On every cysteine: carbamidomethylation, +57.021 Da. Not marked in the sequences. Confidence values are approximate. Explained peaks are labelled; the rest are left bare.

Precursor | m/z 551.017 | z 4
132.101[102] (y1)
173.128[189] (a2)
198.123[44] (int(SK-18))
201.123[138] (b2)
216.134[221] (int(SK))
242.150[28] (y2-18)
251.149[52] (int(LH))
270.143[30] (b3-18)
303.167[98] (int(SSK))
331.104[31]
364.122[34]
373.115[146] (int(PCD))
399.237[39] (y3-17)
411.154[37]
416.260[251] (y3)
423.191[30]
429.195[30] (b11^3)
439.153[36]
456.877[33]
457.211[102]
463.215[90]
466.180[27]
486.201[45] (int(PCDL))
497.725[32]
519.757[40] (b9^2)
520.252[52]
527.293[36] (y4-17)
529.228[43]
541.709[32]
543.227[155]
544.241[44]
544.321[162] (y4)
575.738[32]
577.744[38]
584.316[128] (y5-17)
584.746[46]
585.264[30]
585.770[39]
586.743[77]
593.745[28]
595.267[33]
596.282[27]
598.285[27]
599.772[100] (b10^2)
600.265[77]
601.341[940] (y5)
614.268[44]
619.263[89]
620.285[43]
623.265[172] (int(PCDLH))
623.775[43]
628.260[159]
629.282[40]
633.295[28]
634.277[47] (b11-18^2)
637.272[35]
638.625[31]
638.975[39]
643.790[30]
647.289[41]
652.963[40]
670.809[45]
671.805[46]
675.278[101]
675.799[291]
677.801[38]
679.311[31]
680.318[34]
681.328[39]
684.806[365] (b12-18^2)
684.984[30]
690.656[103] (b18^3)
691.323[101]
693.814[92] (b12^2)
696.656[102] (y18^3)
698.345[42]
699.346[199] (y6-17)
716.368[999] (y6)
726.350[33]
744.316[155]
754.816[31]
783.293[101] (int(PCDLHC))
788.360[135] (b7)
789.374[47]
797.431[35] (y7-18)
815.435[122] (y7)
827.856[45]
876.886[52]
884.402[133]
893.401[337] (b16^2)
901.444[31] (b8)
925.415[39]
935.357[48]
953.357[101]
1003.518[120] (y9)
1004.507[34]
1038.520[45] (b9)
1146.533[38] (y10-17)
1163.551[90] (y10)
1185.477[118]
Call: ISSKPCDLHCSTVDGQRQL [almost certain, 99%]
Modified residues: only the fixed ones
Chemical formula: C89H149N29O32S2
Calculated mass: 2200.0365 Da
Explained intensity: 63%
Bonds covered: 13 of 18
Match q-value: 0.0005
From protein: ADAMTS-like protein 2 (Adamtsl2, Q7TSK7)
Species: Mus musculus
Observed mass: 2200.039 Da
Cleavage: one end was not made by the enzyme

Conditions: This one is from Mus musculus. enzyme=chymotrypsin. Fragmentation was carried out by HCD, with Q Exactive as the instrument.